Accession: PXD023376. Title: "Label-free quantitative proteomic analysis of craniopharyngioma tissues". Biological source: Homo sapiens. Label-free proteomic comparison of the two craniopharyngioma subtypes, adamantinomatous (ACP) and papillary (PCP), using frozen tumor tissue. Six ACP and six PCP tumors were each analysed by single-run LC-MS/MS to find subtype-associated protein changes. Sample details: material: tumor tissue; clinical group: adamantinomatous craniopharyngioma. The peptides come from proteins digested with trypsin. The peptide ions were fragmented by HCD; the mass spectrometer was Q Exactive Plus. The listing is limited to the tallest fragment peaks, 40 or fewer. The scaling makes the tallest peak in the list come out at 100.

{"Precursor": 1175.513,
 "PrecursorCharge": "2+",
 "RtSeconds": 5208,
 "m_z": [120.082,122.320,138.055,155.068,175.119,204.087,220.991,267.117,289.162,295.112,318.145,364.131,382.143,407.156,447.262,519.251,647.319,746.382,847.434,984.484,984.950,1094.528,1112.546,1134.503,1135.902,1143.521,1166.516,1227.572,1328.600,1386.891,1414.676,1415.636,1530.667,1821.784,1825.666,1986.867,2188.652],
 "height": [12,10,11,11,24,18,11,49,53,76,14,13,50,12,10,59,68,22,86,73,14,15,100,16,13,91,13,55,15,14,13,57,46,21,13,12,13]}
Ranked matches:
1. M[Oxidation]FSFSGFDSTN[Deamidated]QHTVQTENR, probability 0.99
Modifications: oxidation on M1 and deamidation on N11
Theoretical neutral mass: 2348.9968 Da
Matched intensity: 79%
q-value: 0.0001
Source protein: DnaJ homolog subfamily B member 9 (DNAJB9, Q9UBS3)
Taxon: Homo sapiens
Measured neutral mass: 2349.011 Da
Residues whose order the peaks leave open: M1-F2, S5-F7, T17-E18
Identified fragments:
175.119 → y1 +R
289.162 → y2 +N
519.251 → y4 +TE
647.319 → y5 +Q
746.382 → y6 +V
847.434 → y7 +T
984.484 → y8 +H
1112.546 → y9 +Q
1227.572 → y10 +N[Deamidated]
1328.600 → y11 +T
1415.636 → y12 +S
1530.667 → y13 +D
1821.784 → y16 +SGF
984.950 → y17^2+ +F
295.112 → b2 +M[Oxidation]F
382.143 → b3 +S
1094.528 → y9-H2O
318.145 → b3-CH4SO
364.131 → b3-H2O
267.117 → a2
1166.516 → precursor-H2O^2+
407.156 → internal SGFD
120.082 → F immonium